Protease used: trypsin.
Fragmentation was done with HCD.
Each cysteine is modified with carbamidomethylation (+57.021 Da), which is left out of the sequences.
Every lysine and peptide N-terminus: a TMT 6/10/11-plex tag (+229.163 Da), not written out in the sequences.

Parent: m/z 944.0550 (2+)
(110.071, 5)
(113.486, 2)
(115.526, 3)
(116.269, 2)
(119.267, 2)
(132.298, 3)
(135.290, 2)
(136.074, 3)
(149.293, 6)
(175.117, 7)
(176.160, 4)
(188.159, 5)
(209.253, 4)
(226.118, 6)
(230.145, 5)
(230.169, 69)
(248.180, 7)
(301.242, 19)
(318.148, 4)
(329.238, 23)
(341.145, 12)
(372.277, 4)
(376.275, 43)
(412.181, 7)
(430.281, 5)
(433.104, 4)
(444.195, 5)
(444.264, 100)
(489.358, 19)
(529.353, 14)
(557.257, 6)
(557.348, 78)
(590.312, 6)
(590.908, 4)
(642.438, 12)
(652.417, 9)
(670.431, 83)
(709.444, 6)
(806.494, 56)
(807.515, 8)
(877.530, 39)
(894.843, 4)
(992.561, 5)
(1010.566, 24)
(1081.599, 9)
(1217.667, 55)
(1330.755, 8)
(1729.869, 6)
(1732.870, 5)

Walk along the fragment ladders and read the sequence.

The precursor at m/z 944.0550, charge 2+, has a neutral mass of 1886.095 Da.

Here is the y series, read from the C-terminus and starting from water plus a proton (19.018):
y1 376.275: +357.257 = K(+229.16)
y2 489.358: +113.083 = L/I
y3 652.417: +163.059 = Y
y4 709.444: +57.027 = G
y5 806.494: +97.050 = P
y6 877.530: +71.036 = A
y7 992.561: +115.031 = D
y9 1217.667: +225.106 = possibly P + Q (order not shown)
y10 1330.755: +113.088 = L/I
Gap between the last y ion and the whole peptide (MH+): 556.35 = an unresolved gap

b series (read from the N-terminus; start 1.007, a proton):
b1 329.238: +328.231 = V with the terminal +229.16
b2 444.264: +115.026 = D
b3 557.348: +113.084 = L/I
b4 670.431: +113.083 = L/I
b 1010.566: +340.135 = an unresolved gap
b 1081.599: +71.033 = A

The steps fix VDLL<gap 225.106>DAPGYLK, where a mass stands for residues that they leave open. Read L as L or I.

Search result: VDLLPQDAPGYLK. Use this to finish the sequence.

The gap of 225.106 is PQ, calculated 225.111.
The whole peptide comes to 1886.092 Da, against 1886.095 measured.

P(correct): 99%
Annotation:
  136.074 Y immonium
  226.118 internal-PQ
  230.169 tag ion
  301.242 a1
  329.238 b1
  341.145 internal-PQD
  376.275 y1
  412.181 internal-PQDA
  444.264 b2
  489.358 y2
  529.353 a3
  557.348 b3
  642.438 a4
  652.417 y3
  670.431 b4
  709.444 y4
  806.494 y5
  877.530 y6
  992.561 y7
  1010.566 b7
  1081.599 b8
  1217.667 y9
  1330.755 y10